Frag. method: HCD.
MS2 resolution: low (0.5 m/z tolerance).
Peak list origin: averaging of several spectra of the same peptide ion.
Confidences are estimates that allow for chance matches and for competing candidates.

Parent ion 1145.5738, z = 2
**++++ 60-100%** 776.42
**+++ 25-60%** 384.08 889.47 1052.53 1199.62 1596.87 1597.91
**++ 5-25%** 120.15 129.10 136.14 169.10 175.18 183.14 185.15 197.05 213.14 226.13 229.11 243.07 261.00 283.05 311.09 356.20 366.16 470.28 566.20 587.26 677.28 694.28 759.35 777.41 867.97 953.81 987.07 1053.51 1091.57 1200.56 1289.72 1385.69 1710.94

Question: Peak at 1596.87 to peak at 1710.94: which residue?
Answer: The gap comes to 114.07. The residue that fits is asparagine (N), residue mass 114.04.

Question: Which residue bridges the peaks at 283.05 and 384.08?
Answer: The step is 101.03; threonine (T) has residue mass 101.05 and matches it.

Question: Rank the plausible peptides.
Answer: GPQTPVNPNWFYLPIGYNGR
Probability: 99%

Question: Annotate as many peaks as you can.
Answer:
175.18 y1
566.20 y5
776.42 y7
889.47 y8
1052.53 y9
1199.62 y10
1385.69 y11
1596.87 y13
1710.94 y14
283.05 b3
384.08 b4
694.28 b7
1091.57 b10
759.35 y7-NH3
366.16 b4-H2O
677.28 b7-NH3
356.20 a4
120.15 immonium F
136.14 immonium Y
777.41 y7 isotope
1053.51 y9 isotope
1200.56 y10 isotope
1597.91 y13 isotope

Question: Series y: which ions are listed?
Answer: y1, y5, y7, y8, y9, y10, y11, y13 and y14.